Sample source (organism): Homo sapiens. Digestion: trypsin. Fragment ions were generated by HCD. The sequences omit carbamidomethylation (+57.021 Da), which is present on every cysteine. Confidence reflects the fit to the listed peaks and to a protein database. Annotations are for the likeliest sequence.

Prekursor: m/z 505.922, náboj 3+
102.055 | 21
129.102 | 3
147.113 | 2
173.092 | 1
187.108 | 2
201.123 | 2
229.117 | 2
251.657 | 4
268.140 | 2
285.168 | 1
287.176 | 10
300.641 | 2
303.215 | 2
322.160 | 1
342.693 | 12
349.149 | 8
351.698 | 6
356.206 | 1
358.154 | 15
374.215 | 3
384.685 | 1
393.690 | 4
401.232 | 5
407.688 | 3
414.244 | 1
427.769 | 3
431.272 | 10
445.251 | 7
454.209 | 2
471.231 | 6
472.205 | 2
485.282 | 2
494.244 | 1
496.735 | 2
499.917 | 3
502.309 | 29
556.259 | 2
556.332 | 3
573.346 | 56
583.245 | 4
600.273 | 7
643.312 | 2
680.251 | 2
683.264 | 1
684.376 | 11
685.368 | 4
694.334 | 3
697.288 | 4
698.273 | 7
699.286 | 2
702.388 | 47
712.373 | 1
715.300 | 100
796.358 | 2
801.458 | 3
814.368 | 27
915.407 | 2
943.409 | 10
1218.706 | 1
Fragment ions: 147.113: y(1) +K; 303.215: y(2) +R; 431.272: y(3) +Q; 502.309: y(4) +A; 251.657: y(4)++; 573.346: y(5) +A; 287.176: y(5)++; 702.388: y(6) +E; 351.698: y(6)++; 801.458: y(7) +V; 401.232: y(7)++; 285.168: b(2) +QR; 356.206: b(3) +A; 471.231: b(4) +D; 600.273: b(5) +E; 300.641: b(5)++; 715.300: b(6) +D; 358.154: b(6)++; 814.368: b(7) +V; 407.688: b(7)++; 943.409: b(8) +E; 472.205: b(8)++; 129.102: y(1)-H2O; 414.244: y(3)-NH3; 485.282: y(4)-NH3; 684.376: y(6)-H2O; 685.368: y(6)-NH3; 342.693: y(6)-H2O++; 268.140: b(2)-NH3; 454.209: b(4)-NH3; 583.245: b(5)-NH3; 697.288: b(6)-H2O; 698.273: b(6)-NH3; 349.149: b(6)-H2O++; 796.358: b(7)-H2O; 499.917: precursor-H2O+++; 201.123: internal VE-CO; 229.117: internal VE; 102.055: imm. E
Best candidate: QRADEDVEAAQRK
Est. probability: 99%
Mods: none | Formula: C60H102N22O24 | Calculated mass: 1514.7437 Da | Intensity explained: 91% | Neutral mass: 1514.744 Da | Order not shown by the fragments: Q1-R2